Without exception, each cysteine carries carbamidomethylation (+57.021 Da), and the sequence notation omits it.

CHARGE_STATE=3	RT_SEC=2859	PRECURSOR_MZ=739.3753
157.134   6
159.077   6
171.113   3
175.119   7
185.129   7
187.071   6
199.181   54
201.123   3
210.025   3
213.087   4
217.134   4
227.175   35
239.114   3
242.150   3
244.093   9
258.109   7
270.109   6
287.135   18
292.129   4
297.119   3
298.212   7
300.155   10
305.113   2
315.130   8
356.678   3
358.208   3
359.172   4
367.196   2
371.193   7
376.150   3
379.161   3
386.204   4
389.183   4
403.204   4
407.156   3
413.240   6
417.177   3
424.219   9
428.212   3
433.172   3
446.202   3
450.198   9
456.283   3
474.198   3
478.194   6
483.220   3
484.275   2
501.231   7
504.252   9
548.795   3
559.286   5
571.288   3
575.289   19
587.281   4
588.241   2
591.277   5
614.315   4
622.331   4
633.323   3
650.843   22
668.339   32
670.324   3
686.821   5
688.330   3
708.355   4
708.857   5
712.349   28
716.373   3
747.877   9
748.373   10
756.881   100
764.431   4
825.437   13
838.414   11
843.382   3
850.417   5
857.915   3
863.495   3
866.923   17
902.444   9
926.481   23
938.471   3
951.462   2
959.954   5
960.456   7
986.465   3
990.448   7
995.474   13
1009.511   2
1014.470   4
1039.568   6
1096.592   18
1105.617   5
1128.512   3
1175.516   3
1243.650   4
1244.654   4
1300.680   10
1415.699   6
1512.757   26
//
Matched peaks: 175.119 [y1 +R] | 403.204 [y3 +NN] | 504.252 [y4 +T] | 575.289 [y5 +A] | 712.349 [y6 +H] | 356.678 [y6^2] | 825.437 [y7 +L] | 926.481 [y8 +T] | 1039.568 [y9 +L] | 1096.592 [y10 +G] | 548.795 [y10^2] | 1243.650 [y11 +F] | 622.331 [y11^2] | 1300.680 [y12 +G] | 650.843 [y12^2] | 1415.699 [y13 +D] | 708.355 [y13^2] | 1512.757 [y14 +P] | 756.881 [y14^2] | 838.414 [y15^2 +Y] | 866.923 [y16^2 +G] | 902.444 [y17^2 +A] | 959.954 [y18^2 +D] | 995.474 [y19^2 +A] | 227.175 [b2 +LL] | 298.212 [b3 +A] | 413.240 [b4 +D] | 484.275 [b5 +A] | 747.877 [y14-H2O^2] | 748.373 [y14-NH3^2] | 857.915 [y16-H2O^2] | 986.465 [y19-H2O^2] | 199.181 [a2] | 456.283 [a5] | 157.134 [internal LA-CO] | 159.077 [internal AD-CO] | 171.113 [internal GL] | 185.129 [internal LA] | 187.071 [internal AD] | 213.087 [internal PD] | 244.093 [internal DAG] | 258.109 [internal ADA] | 270.109 [internal PDG] | 287.135 [internal ATN] | 292.129 [internal AGY] | 300.155 [internal LAD] | 315.130 [internal ADAG] | 371.193 [internal LADA] | 376.150 [internal YPD] | 389.183 [internal AGYP] | 407.156 [internal DAGY] | 417.177 [internal PDGF] | 433.172 [internal GYPD] | 474.198 [internal PDGFG] | 587.281 [internal PDGFGL] | 708.857 [y13^2 iso1] | 960.456 [y18^2 iso1] | 1244.654 [y11 iso1]
Putative peptide: LLADAGYPDGFGLTLHATNNR
Confidence: firm
Other possibilities: nothing close
Modified residues: none | Theoretical neutral mass: 2215.1022 Da | Error: +0.9 ppm | Share of listed intensity explained: 77% | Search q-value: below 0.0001 | From protein: ABC transporter substrate-binding protein (H16_A2642, Q0K8E7) | Protein positions: 372-392 | Measured neutral mass: 2215.104 Da | Residues the ladder does not order: none

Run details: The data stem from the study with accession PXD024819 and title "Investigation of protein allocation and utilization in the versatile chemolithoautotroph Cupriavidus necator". organism=Cupriavidus necator H16. Conditions of this sample: strain: H16 (DSM 428); genome: GCA_000009285.2; material: whole cells; setting: chemostat steady state; medium: minimal medium, ammonium limitation (fructose carbon source); dilution rate: 0.20 per hour. Proteolytic enzyme: trypsin. Instrument: Q Exactive HF (fragmentation by HCD).